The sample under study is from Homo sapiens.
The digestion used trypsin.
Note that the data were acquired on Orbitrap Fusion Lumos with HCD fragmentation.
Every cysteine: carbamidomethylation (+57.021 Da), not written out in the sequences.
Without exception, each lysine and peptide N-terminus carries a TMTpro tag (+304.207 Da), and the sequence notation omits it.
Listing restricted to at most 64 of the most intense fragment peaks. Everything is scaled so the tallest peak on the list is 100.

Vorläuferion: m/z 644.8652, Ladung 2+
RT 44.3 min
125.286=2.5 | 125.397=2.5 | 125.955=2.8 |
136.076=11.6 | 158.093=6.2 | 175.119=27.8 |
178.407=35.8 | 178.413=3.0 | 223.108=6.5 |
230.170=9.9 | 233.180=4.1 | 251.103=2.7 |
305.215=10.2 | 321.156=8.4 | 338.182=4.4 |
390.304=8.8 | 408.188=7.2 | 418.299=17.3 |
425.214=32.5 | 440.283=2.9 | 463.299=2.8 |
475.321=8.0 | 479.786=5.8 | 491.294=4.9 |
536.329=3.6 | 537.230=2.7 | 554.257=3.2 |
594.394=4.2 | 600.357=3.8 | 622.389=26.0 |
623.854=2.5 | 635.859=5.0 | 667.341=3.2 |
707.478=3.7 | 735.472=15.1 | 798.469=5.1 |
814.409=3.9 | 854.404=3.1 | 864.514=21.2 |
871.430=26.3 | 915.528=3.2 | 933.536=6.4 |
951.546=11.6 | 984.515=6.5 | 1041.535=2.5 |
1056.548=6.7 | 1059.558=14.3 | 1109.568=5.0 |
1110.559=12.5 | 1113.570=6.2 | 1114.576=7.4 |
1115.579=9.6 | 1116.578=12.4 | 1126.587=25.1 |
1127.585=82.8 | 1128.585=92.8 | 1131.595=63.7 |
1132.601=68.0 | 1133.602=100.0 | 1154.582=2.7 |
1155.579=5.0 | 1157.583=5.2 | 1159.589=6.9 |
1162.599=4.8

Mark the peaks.
175.119 (y1 +R); 338.182 (y2 +Y); 425.214 (y3 +S); 554.257 (y4 +E); 667.341 (y5 +I); 814.409 (y6 +F); 871.430 (y7 +G); 418.299 (b1 +I); 475.321 (b2 +G); 622.389 (b3 +F); 735.472 (b4 +I); 864.514 (b5 +E); 951.546 (b6 +S); 158.093 (y1-NH3); 321.156 (y2-NH3); 408.188 (y3-NH3); 537.230 (y4-NH3); 854.404 (y7-NH3); 933.536 (b6-H2O); 390.304 (a1); 594.394 (a3); 707.478 (a4); 635.859 (parent-H2O++); 136.076 (imm(Y)); 305.215 (tag ion)

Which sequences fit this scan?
{"IGFIESYR": "99%"}